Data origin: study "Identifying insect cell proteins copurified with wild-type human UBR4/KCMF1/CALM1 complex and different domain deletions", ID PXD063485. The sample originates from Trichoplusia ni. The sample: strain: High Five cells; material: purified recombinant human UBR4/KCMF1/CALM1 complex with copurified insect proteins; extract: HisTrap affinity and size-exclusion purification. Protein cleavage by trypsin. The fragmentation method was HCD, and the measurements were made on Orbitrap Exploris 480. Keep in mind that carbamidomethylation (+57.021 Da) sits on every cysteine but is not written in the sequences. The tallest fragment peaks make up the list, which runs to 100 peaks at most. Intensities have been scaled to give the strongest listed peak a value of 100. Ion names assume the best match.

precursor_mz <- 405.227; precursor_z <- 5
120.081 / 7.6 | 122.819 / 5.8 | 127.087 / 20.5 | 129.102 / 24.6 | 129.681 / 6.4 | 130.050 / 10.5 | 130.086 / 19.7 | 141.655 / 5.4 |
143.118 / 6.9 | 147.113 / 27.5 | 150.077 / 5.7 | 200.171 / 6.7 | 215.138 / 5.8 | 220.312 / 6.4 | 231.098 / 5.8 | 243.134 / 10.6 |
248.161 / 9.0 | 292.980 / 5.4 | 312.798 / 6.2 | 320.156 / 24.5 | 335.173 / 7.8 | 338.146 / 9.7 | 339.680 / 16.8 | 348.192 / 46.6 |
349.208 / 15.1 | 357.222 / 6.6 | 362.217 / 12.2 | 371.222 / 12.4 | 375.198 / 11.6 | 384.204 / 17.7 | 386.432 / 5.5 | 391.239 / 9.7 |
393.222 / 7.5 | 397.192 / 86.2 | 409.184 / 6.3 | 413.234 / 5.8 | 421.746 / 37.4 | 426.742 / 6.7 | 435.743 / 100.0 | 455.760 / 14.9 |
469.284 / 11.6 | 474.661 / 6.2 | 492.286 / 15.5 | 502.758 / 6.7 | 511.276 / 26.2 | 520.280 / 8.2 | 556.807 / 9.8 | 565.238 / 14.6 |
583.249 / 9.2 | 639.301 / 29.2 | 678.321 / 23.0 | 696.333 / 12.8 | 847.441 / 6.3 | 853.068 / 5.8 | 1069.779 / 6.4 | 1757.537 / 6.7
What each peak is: 147.113 is y1, 391.239 is y6²⁺, 455.760 is y7²⁺, 520.280 is y8²⁺, 371.222 is b6²⁺, 435.743 is b7²⁺, 492.286 is b8²⁺, 556.807 is b9²⁺, 129.102 is y1-H2O, 130.086 is y1-NH3, 511.276 is y8-H2O²⁺, 127.087 is b2-NH3²⁺, 362.217 is b6-H2O²⁺, 426.742 is b7-H2O²⁺, 357.222 is a3
Best candidate: LRDRVTELEEEVRHLK
Confidence: fairly high, 90%
Modifications: none
Calculated mass: 2021.1018 Da
Matched intensity: 37%
Backbone bonds with an ion: 6 of 15
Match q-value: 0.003
From protein: JNK-interacting protein 3 (LOC113506656, A0A7E5WWT9)
Location: 393-408
Measured neutral mass: 2021.099 Da
Order not shown by the fragments: L1-T6, E11-L15